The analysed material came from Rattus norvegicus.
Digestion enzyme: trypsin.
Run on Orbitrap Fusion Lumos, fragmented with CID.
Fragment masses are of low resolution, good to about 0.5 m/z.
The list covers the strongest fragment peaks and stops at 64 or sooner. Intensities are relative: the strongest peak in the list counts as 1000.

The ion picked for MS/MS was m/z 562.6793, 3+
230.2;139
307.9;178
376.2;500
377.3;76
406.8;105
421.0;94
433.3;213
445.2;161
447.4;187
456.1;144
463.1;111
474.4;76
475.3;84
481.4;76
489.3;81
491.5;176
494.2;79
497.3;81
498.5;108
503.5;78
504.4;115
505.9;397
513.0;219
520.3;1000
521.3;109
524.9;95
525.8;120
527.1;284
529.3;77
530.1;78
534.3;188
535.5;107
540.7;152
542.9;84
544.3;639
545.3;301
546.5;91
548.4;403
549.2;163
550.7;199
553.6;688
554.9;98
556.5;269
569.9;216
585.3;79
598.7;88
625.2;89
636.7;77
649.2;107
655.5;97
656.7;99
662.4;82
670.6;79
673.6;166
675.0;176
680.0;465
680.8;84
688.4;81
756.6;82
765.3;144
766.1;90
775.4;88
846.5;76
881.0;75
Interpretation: [TMT6plex]-IRDIIALNPLYR [99%]
Mods: a TMT 6/10/11-plex tag on the N-terminus
Elemental formula: C75[13C]4H133N20[15N]O19
Calculated mass: 1685.0191 Da
Precursor mass error: -1.8 ppm
Explained intensity: 16%
Bond coverage: 7 of 11
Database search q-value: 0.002
From protein: Lon protease homolog, mitochondrial (Lonp1, Q924S5)
Residues: 290-301
Organism: Rattus norvegicus
Matched peaks:
y4+	548.4
y5+	662.4
y6+	775.4
y7+	846.5
b3++	307.9
b5++	421.0
b7++	513.0
b8++	569.9
b10++	675.0
b11++	756.6
y10-H2O++	585.3
b2-H2O+	481.4